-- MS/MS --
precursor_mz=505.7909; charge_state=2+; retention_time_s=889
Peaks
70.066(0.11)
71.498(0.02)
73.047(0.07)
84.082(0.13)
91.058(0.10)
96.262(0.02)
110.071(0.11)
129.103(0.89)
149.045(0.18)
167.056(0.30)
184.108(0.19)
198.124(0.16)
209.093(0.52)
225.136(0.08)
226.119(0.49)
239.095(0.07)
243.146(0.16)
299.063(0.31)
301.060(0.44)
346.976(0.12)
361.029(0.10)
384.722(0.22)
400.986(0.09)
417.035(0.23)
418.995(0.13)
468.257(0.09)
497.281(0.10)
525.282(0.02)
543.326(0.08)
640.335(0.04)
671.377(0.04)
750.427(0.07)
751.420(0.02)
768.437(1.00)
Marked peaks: y6 = 543.326, y8 +PQ = 768.437, y8^2 = 384.722, b2 +NK = 243.146, b4 +PQ = 468.257, b5 +G = 525.282, y1-H2O = 129.103, b2-H2O = 225.136, b2-NH3 = 226.119, p-NH3^2 = 497.281, immonium P = 70.066, immonium K-NH3 = 84.082
Hits: {"NKPQGGKGPK": 0.90}
Molecular formula: C43H75N15O13 | Matched intensity: 50% | Bonds covered: 3 of 9 | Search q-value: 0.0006 | Measured neutral mass: 1009.567 Da

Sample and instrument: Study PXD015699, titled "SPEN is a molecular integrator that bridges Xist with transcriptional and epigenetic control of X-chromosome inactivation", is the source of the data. The material is from Mus musculus. Conditions of this sample: material: nuclear extract; extract: GFP-trap immunoprecipitate. Peptides were produced with trypsin as the protease. Recorded with HCD fragmentation (instrument: Q Exactive HF-X).